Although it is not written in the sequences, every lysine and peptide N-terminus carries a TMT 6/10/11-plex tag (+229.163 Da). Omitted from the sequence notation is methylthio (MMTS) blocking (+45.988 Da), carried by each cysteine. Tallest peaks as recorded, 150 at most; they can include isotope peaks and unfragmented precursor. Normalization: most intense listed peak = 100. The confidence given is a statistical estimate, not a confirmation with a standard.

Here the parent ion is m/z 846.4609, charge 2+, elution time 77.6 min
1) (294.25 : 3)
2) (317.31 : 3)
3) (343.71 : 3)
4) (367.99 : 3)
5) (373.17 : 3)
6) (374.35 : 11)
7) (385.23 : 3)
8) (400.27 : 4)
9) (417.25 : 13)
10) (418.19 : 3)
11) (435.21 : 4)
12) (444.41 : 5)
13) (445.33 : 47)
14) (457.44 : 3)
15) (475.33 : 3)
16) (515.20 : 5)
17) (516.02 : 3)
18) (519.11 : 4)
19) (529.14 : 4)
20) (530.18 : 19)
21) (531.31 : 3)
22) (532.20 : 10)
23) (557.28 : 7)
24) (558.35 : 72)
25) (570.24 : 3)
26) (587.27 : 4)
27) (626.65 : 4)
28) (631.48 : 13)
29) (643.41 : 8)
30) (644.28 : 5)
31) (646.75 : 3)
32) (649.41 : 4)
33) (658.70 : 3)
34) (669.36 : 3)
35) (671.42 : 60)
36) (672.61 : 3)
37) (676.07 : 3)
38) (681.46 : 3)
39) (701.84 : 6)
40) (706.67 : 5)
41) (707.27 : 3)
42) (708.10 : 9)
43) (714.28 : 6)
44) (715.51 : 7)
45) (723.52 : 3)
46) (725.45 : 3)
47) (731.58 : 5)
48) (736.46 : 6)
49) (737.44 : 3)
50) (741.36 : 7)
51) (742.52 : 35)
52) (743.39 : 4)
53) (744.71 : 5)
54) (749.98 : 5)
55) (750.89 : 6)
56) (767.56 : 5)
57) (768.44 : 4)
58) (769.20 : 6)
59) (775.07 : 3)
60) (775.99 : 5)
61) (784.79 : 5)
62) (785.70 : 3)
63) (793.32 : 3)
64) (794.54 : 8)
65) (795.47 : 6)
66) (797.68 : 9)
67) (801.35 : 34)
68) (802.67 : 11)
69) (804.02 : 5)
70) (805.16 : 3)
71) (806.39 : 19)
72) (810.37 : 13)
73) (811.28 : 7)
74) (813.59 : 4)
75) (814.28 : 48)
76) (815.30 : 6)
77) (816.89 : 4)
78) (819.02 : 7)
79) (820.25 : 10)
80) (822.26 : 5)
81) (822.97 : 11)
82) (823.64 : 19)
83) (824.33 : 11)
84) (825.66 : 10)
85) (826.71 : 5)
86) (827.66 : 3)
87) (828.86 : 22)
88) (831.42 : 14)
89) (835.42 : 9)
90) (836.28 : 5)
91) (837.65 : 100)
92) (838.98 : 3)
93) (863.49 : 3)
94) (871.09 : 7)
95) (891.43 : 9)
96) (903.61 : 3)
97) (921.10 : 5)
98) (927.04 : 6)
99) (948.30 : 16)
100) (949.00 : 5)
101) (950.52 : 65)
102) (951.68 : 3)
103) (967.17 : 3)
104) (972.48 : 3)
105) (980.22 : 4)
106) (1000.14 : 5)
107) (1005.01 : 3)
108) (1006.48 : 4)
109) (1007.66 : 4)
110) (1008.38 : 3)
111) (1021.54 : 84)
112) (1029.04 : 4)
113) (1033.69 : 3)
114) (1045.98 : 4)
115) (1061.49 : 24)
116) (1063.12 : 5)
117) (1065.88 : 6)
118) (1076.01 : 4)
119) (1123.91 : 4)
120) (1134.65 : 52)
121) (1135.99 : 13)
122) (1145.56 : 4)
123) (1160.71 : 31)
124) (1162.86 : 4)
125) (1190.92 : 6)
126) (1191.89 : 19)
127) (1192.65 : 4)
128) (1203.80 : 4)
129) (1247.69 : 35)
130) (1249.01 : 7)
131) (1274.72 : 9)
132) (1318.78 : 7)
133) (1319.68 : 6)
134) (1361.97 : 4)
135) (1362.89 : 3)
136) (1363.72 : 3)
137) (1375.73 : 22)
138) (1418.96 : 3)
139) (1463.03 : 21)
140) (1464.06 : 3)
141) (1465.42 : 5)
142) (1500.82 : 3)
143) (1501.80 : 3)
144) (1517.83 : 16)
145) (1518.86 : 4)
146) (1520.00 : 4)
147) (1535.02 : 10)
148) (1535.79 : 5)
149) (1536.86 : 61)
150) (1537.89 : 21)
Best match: SGALLACGIVNSGVR (0.99)
Modified residues: only the fixed ones
Molecular formula: C68[13C]4H127N20[15N]O21S2
Mass error: +0.7 ppm
Order not fixed by the main ion series: G8-I9, S12-V14
Fragment matches: 837.65 p-H2O²⁺, 1021.54 y10, 558.35 b4, 950.52 y9, 671.42 b5, 1134.65 y11, 445.33 b3, 1247.69 y12, 742.52 b6, 801.35 y8, 1160.71 b10, 1061.49 b9, 1375.73 y14, 1517.83 b14, 417.25 a3, 631.48 y6, 374.35 b2, 532.20 y5, 1274.72 b11, 891.43 b7, 1318.78 y13, 1319.68 y13 isotope, 1518.86 b14 isotope, 743.39 b6 isotope, 400.27 y4-H2O, 672.61 b5 isotope, 951.68 y9 isotope, 1500.82 b14-NH3, 317.31 b1, 1501.80 b14-NH3 isotope

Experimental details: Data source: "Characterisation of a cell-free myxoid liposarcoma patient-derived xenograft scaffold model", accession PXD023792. Material from Homo sapiens was analysed. Sample details: material: decellularised tumour scaffold; clinical group: myxoid liposarcoma. Proteins were digested with trypsin. The fragmentation method was CID, and the measurements were made on Orbitrap Fusion. The fragment scans are low resolution (about ±0.5 m/z).